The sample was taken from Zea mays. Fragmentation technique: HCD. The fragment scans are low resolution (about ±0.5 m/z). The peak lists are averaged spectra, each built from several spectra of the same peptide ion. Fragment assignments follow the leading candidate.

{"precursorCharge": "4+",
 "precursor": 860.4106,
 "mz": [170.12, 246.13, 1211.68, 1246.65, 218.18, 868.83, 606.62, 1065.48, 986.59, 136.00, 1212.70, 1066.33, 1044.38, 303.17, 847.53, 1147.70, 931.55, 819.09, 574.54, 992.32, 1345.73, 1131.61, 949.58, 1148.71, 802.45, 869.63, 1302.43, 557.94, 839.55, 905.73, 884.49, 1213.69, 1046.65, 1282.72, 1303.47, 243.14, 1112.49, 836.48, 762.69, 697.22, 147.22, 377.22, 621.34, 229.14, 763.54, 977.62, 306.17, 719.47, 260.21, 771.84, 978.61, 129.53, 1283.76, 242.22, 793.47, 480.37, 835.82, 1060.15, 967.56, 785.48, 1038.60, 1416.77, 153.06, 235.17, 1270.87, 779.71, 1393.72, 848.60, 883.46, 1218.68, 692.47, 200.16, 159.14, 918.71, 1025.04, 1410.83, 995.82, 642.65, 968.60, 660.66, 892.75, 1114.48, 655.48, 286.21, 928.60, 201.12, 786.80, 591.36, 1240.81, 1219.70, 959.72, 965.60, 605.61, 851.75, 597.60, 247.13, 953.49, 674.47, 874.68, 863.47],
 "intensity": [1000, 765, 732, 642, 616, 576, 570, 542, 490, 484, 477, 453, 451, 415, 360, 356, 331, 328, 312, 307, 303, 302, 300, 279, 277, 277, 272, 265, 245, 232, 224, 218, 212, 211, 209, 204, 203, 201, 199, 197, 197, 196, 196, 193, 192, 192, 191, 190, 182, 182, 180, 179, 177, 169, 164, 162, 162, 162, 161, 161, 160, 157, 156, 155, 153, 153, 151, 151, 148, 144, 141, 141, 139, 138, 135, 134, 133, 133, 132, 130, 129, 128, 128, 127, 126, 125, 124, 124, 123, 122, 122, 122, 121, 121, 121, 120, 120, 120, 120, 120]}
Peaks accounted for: immonium Y 136.00; y1 147.22; a2 218.18; b2-NH3 229.14; y2-H2O 242.22; b2 246.13; y2 260.21; b3-NH3 286.21; b3 303.17; y9²⁺ 557.94; y10²⁺ 606.62; y6 719.47; y13²⁺ 762.69; b13²⁺ 802.45; y14²⁺ 819.09; b7 or y21³⁺ 836.48; y22³⁺ 868.83; y16²⁺ 918.71; b24³⁺ 931.55; b16-H2O²⁺ or y24³⁺ 949.58; y8 977.62; y17²⁺ 992.32; b9-H2O 1044.38; y27³⁺ 1065.48; y9 or b19²⁺ 1114.48; y10 1211.68; y10 iso1 1212.70; y11 1282.72; y11 iso1 1283.76; y22²⁺ 1302.43; y12-NH3 1393.72; y12 1410.83
Candidate: NMGYQNQPEHEQFAQLLQAPHEEAQM(+15.99)IIK [0.99]
Modifications: oxidation on M26
Molecular formula: C149H228N42O48S2
Calculated mass: 3437.6133 Da
Explained intensity: 43%
Bond coverage: 16 of 28
Stretches of unproven order: N1-M2, Y4-Q7, P8-Q12, A14-Q15, Q25-I27